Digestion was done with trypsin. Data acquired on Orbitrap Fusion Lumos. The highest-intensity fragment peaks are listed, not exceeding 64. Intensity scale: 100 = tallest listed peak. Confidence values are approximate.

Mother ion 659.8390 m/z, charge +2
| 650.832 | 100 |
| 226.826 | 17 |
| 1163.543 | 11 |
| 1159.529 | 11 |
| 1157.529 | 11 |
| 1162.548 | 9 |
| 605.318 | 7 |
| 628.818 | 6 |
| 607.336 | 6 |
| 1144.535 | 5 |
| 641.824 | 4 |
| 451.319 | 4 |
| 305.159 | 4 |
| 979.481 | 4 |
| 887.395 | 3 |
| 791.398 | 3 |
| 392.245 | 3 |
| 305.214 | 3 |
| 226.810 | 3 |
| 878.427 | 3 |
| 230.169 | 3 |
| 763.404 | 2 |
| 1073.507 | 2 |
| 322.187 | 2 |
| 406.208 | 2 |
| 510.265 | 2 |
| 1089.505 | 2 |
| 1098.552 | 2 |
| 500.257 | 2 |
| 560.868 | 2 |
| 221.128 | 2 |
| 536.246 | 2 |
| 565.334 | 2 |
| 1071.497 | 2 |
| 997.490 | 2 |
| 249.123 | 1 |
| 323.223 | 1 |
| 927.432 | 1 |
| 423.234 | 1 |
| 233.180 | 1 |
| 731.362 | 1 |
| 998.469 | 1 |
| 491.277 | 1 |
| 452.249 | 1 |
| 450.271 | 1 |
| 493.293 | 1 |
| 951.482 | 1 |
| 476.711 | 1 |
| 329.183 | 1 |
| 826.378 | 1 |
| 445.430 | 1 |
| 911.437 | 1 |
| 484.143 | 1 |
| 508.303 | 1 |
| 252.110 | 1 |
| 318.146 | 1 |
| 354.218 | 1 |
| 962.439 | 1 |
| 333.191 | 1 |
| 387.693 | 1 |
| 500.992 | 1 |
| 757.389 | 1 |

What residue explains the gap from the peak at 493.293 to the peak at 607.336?
Spacing 114.043 -> asparagine (N), residue mass 114.043.

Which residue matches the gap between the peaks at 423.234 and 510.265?
Here the gap is 87.031, a match for serine (S) with its residue mass of 87.032.

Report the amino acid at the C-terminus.
Arginine, i.e. R.

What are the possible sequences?
[+304.2071]-STNW[+15.9949]STFR
Confidence: 90%

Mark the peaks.
221.128: int TF-CO
249.123: int TF
305.159: y2-NH3
305.214: whole tag
322.187: y2
392.245: b1
406.208: y3-NH3
423.234: y3
493.293: b2
510.265: y4
607.336: b3
650.832: p-H2O^2
791.398: b4-H2O
826.378: y6
878.427: b5-H2O
927.432: y7
979.481: b6-H2O
997.490: b6

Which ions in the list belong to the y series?
y2, y3, y4, y6 and y7.

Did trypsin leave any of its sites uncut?
Count: 0.

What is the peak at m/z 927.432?
Ion y7 is the peak at m/z 927.432: the last 7 residues (TNWSTFR), charge 1+.